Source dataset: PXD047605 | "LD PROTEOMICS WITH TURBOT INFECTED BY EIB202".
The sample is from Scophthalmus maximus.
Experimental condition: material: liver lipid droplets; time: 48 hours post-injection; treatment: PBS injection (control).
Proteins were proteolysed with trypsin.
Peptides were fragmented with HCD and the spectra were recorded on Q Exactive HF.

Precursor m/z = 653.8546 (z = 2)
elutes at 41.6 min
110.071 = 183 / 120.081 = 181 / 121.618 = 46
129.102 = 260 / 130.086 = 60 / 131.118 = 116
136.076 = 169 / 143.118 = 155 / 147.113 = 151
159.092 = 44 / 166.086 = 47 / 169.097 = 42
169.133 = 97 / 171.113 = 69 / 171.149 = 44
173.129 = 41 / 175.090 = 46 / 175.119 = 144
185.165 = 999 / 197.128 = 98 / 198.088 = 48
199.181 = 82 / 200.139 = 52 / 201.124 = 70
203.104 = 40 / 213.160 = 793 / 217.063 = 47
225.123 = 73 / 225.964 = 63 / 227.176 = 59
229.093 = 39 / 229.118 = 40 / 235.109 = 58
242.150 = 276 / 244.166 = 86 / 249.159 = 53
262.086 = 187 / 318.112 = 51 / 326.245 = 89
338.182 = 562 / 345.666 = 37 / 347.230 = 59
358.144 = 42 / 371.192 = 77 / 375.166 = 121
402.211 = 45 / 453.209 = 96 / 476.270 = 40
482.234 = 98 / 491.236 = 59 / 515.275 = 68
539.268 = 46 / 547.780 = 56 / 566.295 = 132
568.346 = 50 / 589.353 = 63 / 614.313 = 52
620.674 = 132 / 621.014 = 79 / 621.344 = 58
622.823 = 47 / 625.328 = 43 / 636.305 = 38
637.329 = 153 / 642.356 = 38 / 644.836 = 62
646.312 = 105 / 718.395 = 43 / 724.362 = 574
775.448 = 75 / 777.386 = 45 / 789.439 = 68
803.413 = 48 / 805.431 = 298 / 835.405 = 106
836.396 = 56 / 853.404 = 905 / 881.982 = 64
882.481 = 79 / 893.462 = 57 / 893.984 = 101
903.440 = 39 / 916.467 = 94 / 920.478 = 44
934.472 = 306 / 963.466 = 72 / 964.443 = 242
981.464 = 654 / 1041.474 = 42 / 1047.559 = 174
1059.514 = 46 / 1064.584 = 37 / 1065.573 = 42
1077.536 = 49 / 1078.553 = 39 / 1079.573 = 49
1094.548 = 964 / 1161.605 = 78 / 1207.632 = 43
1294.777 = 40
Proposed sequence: VILQESALDYR, secure
Modified residues: none
Precursor mass error: +1.4 ppm
Matched intensity: 56%
Bonds covered: 10 of 10
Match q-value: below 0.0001
Neutral mass: 1305.695 Da
Ions assigned:
136.076: imm(Y)
175.119: y1
185.165: a2
199.181: IL-28 internal
201.124: LD-28 internal
213.160: b2
227.176: IL internal
229.118: LD internal
242.150: LQ internal
326.245: b3
338.182: y2
371.192: LQE internal
453.209: y3
482.234: y8-18^2
491.236: y8^2
539.268: y9-17^2
547.780: y9^2
566.295: y4
637.329: y5
724.362: y6
853.404: y7
964.443: y8-17
981.464: y8
1094.548: y9
1207.632: y10
Another precursor seems to contribute: M[Oxidation]NLESEIESLK, charge 2, m/z 654.82; its peaks: y1 147.113, b2 262.086, y3 347.230, y4 476.270, y5 589.353, y6 718.395, y7 805.431, y8 934.472, y9 1047.559, y10 1161.605